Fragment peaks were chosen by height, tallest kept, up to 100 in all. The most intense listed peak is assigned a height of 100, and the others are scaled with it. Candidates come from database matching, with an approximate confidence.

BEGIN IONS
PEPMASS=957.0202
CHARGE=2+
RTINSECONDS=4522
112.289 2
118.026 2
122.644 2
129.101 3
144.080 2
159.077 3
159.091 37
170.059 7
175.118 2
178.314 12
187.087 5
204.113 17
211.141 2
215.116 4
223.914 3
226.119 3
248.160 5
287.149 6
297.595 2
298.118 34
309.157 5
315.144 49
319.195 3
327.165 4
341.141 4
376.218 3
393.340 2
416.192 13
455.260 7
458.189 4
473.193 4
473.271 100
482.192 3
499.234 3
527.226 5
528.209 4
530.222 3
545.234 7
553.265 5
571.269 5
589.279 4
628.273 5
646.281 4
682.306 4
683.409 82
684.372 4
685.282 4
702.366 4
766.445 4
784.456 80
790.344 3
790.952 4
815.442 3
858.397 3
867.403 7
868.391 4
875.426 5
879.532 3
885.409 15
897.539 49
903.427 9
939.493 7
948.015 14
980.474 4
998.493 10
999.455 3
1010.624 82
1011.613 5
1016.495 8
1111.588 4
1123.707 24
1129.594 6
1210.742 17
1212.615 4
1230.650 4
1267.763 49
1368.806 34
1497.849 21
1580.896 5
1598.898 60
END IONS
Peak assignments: y_2 +TK at 248.160, y_3 +A at 319.195, y_4 +G at 376.218, y_5 +P at 473.271, y_7 +PL at 683.409, y_8 +T at 784.456, y_9 +I at 897.539, y_10 +I at 1010.624, y_11 +I at 1123.707, y_12 +S at 1210.742, y_13 +G at 1267.763, y_14 +T at 1368.806, y_15 +E at 1497.849, y_16 +T at 1598.898, b_2 +WQ at 315.144, b_3 +T at 416.192, b_4 +E at 545.234, b_5 +T at 646.281, b_8 +GSI at 903.427, b_9 +I at 1016.495, b_10 +I at 1129.594, y_1-H2O at 129.101, y_5-H2O at 455.260, y_8-H2O at 766.445, y_9-H2O at 879.532, y_16-H2O at 1580.896, y_16-H2O²⁺ at 790.952, b_2-NH3 at 298.118, b_4-H2O at 527.226, b_4-NH3 at 528.209, b_5-H2O at 628.273, b_8-H2O at 885.409, b_9-H2O at 998.493, b_10-H2O at 1111.588, b_11-H2O at 1212.615, a_2 at 287.149, a_8 at 875.426, precursor-H2O²⁺ at 948.015, TG internal at 159.077, PGA internal at 226.119, PGAT internal at 327.165, immonium W at 159.091
Putative peptide: WQTETGSIIITPLPGATK (prob. 0.99)
Mods: none
Formula: C87H141N21O27
Monoisotopic mass: 1912.0306 Da
Explained intensity: 84%
Bonds covered: 14 of 17
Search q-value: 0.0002
Observed mass: 1912.026 Da
Specificity: one end was not made by the enzyme
Stretches of unproven order: W1-Q2, P12-L13, T17-K18

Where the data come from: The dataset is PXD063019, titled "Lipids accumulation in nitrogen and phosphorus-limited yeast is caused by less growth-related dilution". Organisms in this study: Yarrowia lipolytica and Rhodotorula toruloides. Conditions of this sample: strain: IFO0880; material: cells; method: label-free data-dependent acquisition, Orbitrap Fusion Lumos. Protease: trypsin. Fragmentation: HCD.